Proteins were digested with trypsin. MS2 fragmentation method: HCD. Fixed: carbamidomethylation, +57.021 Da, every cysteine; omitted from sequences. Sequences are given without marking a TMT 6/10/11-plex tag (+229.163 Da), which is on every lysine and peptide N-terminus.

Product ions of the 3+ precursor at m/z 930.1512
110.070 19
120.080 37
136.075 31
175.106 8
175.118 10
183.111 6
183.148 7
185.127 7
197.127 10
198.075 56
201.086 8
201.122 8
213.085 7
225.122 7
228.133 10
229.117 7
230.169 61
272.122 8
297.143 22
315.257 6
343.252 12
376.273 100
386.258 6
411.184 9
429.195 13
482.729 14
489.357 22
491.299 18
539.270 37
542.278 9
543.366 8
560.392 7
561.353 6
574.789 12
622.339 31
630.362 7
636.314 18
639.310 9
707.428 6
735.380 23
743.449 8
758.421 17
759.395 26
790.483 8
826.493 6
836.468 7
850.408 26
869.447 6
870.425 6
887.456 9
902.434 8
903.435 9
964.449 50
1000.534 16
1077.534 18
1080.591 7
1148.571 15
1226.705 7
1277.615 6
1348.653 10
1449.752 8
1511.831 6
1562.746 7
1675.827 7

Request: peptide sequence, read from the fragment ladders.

For precursor m/z 930.1512 and charge 3+: neutral mass 2787.432 Da.

Here is the y series, read from the C-terminus and starting from water plus a proton (19.018):
y1 376.273: +357.255 = K(+229.16)
y2 491.299: +115.026 = D
y3 622.339: +131.040 = M
y4 759.395: +137.056 = H
y5 887.456: +128.061 = Q
y6 1000.534: +113.078 = L/I
y8 1226.705: +226.171 = a mass that would fit L/I + L/I
y? 1511.831: +285.126 = a gap, perhaps E + R
Step from the final y ion to the whole peptide (MH+): 1276.61 = a gap of unknown composition

b ions read from the N-terminal end; the starting point is a proton (1.007):
b? 636.314: +635.307 = a gap of unknown composition
b? 735.380: +99.066 = V
b? 850.408: +115.028 = D
b? 964.449: +114.041 = N
b? 1077.534: +113.085 = L/I
b? 1148.571: +71.037 = A
b? 1277.615: +129.044 = E
b? 1348.653: +71.038 = A
b? 1562.746: +214.093 = a gap, perhaps D + V
b? 1675.827: +113.081 = L/I

Joining the ladders at b 1675.827 and y 1000.534: 113.09 = L/I

What the steps support is (635.307 Da)VDNLAEA(214.093 Da)LLLQHMDK; they leave the rest open. I and L are not distinguished.

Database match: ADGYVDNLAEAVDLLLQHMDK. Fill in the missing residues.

The gap of 635.307 is (+229.16)-ADGY, calculated 635.312.
The gap of 214.093 is VD, calculated 214.095.
The peptide's calculated mass is 2787.452 Da.

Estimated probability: 99%
Ion assignments:
376.273,y1
230.169,whole tag
964.449,b7
136.075,Imm-Y
622.339,y3
850.408,b6
759.395,y4
735.380,b5
110.070,Imm-H
1077.534,b8
636.314,b4
491.299,y2
1000.534,y6
1148.571,b9
228.133,internal NL
1348.653,b11
887.456,y5
201.086,internal AE
201.122,internal DL-CO
272.122,internal AEA
1562.746,b13
1226.705,y8
229.117,internal DL
185.127,internal LA
1675.827,b14
869.447,y5-H2O
1511.831,y11
870.425,y5-NH3
1277.615,b10